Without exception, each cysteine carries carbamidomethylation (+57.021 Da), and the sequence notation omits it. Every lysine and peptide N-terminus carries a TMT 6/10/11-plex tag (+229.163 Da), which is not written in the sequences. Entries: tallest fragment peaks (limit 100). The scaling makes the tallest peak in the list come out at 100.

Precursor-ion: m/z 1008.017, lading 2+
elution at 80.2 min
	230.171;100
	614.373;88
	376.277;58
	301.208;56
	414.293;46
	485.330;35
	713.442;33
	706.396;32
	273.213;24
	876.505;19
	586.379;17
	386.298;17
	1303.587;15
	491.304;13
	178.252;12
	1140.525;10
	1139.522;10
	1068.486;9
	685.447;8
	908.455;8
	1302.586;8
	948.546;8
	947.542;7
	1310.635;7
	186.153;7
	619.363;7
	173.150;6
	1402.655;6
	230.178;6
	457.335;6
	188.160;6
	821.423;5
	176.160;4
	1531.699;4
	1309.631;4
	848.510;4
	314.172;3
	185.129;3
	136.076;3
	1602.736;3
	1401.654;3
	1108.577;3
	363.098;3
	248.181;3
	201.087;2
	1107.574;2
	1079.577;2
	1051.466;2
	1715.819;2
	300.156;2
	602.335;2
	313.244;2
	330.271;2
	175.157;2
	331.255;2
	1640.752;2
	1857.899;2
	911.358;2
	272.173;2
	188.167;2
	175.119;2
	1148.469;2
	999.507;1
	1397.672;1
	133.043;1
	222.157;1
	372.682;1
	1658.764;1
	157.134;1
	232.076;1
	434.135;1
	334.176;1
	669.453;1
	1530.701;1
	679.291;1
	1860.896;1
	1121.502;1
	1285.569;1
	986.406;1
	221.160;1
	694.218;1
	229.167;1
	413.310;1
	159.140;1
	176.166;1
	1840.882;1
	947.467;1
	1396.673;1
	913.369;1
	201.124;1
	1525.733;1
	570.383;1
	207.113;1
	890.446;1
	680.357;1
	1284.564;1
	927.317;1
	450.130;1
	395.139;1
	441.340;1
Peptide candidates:
1. ALAEVYACSDSQDK | confident, 99%
Theoretical neutral mass: 2014.0083 Da; Matched intensity: 84%; Bond coverage: 13 of 13; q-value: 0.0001; Observed mass: 2014.019 Da; Residues the ladder does not order: none
Assignments: immonium C(cam) 133.04 | immonium Y 136.08 | int. LA-CO 157.13 | int. LA 185.13 | int. AE 201.09 | cleaved tag 230.17 | int. AC 232.08 | a1 273.21 | int. AEV 300.16 | b1 301.21 | int. LAE 314.17 | int. VYA 334.18 | int. CSD 363.10 | y1 376.28 | a2 386.30 | int. YAC 395.14 | b2 414.29 | int. ACSD 434.14 | int. CSDS 450.13 | a3 457.34 | b3 485.33 | y2 491.30 | a4 586.38 | y3-NH3 602.34 | b4 614.37 | y3 619.36 | a5 685.45 | y4 706.40 | b5 713.44 | y5 821.42 | a6 848.51 | b6 876.51 | y6-H2O 890.45 | y6 908.46 | b7 947.54 | b7 isotope 948.55 | parent-NH3++ 999.51 | y7-NH3 1051.47 | y7 1068.49 | a8 1079.58 | b8 1107.57 | b8 isotope 1108.58 | y8 1139.52 | y8 isotope 1140.53 | y9-NH3 1285.57 | y9 1302.59 | b10 1309.63 | b11 1396.67 | b11 isotope 1397.67 | y10 1401.65 | y11 1530.70

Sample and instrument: This one is from Desulfitobacterium hafniense DCB-2. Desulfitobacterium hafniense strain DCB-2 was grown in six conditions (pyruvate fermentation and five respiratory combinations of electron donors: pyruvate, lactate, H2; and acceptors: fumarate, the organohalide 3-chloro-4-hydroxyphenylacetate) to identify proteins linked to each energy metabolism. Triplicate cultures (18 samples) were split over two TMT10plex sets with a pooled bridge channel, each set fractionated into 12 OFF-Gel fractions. Recorded for this sample: strain: DCB-2; material: cells; extract: OFF-Gel peptide fraction; fraction: 01. Protein cleavage by trypsin. Instrument and fragmentation method: Orbitrap Fusion Lumos, HCD.